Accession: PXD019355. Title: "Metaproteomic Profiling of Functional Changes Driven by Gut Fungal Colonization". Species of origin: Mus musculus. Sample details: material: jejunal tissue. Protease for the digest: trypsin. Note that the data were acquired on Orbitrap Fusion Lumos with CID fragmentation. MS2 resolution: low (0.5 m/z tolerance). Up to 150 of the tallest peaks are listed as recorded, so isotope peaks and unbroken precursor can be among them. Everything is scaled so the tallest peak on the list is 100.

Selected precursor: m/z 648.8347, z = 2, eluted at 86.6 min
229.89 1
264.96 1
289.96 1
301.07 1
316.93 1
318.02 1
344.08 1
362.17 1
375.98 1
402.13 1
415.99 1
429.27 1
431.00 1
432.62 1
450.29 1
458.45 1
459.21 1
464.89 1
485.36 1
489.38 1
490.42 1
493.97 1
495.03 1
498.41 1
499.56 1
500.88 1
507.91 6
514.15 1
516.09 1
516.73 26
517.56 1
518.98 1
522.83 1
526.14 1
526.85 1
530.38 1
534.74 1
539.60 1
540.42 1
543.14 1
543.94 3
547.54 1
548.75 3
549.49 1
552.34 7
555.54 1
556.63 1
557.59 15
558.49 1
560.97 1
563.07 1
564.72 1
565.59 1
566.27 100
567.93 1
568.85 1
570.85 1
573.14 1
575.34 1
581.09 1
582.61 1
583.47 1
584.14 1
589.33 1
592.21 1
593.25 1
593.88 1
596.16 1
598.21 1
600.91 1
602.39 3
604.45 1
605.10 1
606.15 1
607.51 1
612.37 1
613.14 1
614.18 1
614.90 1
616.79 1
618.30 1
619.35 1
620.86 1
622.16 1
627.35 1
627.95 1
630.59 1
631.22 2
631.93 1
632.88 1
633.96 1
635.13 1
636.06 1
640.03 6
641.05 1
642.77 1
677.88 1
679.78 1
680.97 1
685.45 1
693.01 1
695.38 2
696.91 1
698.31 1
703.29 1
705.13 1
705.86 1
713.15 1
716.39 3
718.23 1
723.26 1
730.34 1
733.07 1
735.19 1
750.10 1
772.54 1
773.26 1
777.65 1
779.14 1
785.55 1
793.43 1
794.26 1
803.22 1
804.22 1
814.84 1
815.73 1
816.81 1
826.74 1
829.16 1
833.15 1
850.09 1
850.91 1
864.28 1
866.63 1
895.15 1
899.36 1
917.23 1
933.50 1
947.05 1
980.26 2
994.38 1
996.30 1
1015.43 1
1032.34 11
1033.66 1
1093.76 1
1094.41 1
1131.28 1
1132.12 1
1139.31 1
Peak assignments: 602.39 (b4), 716.39 (b5), 1032.34 (b8)
Sequence: (+229.16)-ATSLNSNDVF - very likely, 90%
Mods: a TMT 6/10/11-plex tag on the N-terminus; Molecular formula: C53[13C]4H90N13[15N]O20; Precursor mass error: -0.9 ppm; Intensity explained: 7%; Order not fixed by the main ion series: A1-L4, S6-D8, V9-F10